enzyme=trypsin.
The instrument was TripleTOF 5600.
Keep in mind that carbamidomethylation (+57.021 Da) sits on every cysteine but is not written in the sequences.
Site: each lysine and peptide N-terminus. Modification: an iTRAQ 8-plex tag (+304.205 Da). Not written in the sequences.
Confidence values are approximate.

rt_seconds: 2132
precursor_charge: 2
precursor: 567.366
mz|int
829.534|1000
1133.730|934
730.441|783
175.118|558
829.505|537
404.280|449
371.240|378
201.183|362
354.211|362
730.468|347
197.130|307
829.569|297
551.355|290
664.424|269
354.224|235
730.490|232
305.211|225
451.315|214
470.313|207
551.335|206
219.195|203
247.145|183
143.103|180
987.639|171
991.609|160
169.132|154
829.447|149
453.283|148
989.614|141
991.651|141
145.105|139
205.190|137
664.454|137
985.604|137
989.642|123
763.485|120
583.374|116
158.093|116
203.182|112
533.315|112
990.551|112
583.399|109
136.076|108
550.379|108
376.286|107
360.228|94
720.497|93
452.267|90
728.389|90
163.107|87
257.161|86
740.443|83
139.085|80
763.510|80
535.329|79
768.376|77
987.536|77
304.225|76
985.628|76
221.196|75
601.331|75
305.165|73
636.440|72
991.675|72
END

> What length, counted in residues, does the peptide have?
Number of residues: 7.

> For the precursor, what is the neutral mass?
Result 1132.717 Da; calc: (m/z − 1.00728) × 2.

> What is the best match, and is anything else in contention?
VFIVPVR [0.99]

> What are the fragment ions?
158.09 (y1-NH3); 175.12 (y1); 257.16 (y2-NH3); 371.24 (y3); 376.29 (a1); 404.28 (b1); 453.28 (y4-NH3); 470.31 (y4); 551.36 (b2); 583.40 (y5); 636.44 (a3); 730.47 (y6); 763.51 (b4)

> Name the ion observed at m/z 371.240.
m/z 371.240, ion y3, the last 3 residues (PVR), charge 1+.

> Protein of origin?
PLD phosphodiesterase domain-containing protein (PLD4, A0ABI7XLJ1), residues 389 to 395.